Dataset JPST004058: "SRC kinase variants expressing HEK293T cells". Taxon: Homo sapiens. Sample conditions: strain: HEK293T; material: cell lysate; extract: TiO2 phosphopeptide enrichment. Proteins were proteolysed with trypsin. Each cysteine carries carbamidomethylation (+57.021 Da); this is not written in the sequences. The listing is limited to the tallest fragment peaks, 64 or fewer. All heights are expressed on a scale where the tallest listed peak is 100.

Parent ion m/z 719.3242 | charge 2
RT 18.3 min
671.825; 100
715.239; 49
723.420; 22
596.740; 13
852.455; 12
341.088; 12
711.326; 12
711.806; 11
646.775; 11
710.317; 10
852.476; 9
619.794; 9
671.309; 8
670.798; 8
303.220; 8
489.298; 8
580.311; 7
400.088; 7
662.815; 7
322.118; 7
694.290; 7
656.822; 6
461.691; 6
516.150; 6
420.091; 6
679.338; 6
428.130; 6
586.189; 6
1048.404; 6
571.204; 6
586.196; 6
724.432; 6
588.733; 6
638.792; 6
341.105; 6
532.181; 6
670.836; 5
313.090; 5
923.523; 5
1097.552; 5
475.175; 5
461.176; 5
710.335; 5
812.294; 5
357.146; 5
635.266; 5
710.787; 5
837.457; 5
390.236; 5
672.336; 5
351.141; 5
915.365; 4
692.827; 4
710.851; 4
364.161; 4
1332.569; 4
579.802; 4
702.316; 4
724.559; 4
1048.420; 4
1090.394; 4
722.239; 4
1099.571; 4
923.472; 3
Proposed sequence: EPRALGVEDT(ph)DR
How sure: 60%
Observed mass: 1436.634 Da
Assigned peaks:
  586.189 y4
  710.317 prec-H2O++
  715.239 y5
  723.420 b7
  852.455 b8